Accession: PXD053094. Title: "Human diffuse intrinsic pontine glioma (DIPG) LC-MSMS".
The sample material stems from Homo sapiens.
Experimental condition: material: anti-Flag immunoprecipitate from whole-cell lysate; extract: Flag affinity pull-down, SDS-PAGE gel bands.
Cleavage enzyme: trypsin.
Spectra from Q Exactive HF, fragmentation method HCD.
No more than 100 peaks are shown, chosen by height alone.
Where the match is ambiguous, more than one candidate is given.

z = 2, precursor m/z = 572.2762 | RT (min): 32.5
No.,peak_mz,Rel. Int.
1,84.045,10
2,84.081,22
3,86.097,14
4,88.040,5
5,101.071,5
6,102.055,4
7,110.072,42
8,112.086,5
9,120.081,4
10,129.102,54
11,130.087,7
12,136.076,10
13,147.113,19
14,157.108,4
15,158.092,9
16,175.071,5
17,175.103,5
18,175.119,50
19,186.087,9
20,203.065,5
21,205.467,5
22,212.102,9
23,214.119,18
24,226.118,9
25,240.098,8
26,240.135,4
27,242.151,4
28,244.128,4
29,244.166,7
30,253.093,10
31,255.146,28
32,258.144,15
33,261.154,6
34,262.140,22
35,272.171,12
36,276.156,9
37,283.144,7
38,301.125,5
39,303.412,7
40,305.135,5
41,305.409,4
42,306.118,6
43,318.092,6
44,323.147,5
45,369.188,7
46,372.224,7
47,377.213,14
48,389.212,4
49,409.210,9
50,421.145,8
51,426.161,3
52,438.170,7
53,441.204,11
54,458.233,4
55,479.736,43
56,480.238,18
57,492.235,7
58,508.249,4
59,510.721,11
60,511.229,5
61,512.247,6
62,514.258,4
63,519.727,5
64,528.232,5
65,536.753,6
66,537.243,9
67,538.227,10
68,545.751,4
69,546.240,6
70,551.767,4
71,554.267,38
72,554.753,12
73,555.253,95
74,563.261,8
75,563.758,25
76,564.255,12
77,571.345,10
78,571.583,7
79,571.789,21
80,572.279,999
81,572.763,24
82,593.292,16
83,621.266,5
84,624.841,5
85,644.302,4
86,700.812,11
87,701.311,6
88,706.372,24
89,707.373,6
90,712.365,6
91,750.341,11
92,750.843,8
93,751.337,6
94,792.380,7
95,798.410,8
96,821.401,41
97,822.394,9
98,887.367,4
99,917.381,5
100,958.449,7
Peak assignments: 175.119 is y1 +R, 377.213 is y3 +TT, 492.235 is y4 +D, 593.292 is y5 +T, 706.372 is y6 +L, 821.401 is y7 +D, 958.449 is y8 +H, 479.736 is y8^2, 536.753 is y9^2 +N, 186.087 is b2 +AN, 323.147 is b3 +H, 438.170 is b4 +D, 157.108 is y1-H2O, 528.232 is y9-NH3^2, 305.135 is b3-H2O, 306.118 is b3-NH3, 421.145 is b4-NH3, 158.092 is a2, 563.261 is precursor-H2O^2, 563.758 is precursor-NH3^2, 86.097 is imm. L/I, 88.040 is imm. D, 110.072 is imm. H, 112.086 is imm. R-NH3, 480.238 is y8^2 isotope, 564.255 is precursor-NH3^2 isotope, 707.373 is y6 isotope
Best candidate: ANHDLTDTTR
Confidence: 0.99
Close rivals: none found
Modified residues: none
Molecular formula: C45H74N16O19
Precursor mass error: +5.4 ppm
Bonds covered: 8 of 9
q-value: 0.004
Protein: DISP complex protein LRCH3 (LRCH3, Q96II8)
Protein's organism: Homo sapiens
Observed mass: 1142.538 Da
Peptide ends: one end was not made by the enzyme